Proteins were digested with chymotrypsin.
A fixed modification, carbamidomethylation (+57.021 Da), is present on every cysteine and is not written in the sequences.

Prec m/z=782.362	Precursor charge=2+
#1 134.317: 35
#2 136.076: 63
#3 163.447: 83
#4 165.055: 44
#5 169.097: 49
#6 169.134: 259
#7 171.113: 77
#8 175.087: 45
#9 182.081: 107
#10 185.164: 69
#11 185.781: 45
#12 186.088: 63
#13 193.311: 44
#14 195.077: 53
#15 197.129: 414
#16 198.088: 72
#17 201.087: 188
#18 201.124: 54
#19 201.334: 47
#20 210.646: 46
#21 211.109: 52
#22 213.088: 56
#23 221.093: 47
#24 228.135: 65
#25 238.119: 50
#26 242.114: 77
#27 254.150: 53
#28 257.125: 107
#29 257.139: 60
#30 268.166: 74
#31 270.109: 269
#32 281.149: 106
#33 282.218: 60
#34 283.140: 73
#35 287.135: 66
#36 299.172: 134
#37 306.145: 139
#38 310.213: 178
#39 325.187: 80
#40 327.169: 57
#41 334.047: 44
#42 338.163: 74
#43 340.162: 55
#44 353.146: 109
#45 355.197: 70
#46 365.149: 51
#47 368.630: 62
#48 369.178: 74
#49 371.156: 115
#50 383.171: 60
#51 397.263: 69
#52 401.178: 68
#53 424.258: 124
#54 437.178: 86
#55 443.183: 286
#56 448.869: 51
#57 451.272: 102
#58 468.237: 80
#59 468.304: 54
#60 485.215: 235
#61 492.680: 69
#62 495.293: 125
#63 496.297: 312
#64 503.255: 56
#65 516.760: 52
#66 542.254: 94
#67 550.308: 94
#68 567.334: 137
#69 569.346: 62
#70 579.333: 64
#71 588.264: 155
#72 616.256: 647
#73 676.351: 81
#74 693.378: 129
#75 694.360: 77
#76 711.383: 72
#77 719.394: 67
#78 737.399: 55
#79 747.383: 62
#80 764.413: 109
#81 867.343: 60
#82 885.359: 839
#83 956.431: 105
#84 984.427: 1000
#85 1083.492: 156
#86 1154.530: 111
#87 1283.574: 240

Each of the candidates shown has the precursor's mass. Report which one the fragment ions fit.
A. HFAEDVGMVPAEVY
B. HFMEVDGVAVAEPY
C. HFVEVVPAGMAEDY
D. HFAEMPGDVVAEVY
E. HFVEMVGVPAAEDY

D; HFAEMPGDVVAEVY.

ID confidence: almost certain, 99%
Identified fragments:
Y immonium: 136.076
y1+: 182.081
a2+: 257.139
PGD internal: 270.109
y2+: 281.149
b3-H2O+: 338.163
PGDV internal: 369.178
b8++: 443.183
b4+: 485.215
b10++: 542.254
a5+: 588.264
b5+: 616.256
b8-H2O+: 867.343
b8+: 885.359
a9+: 956.431
b9+: 984.427
b10+: 1083.492
b11+: 1154.530
b12+: 1283.574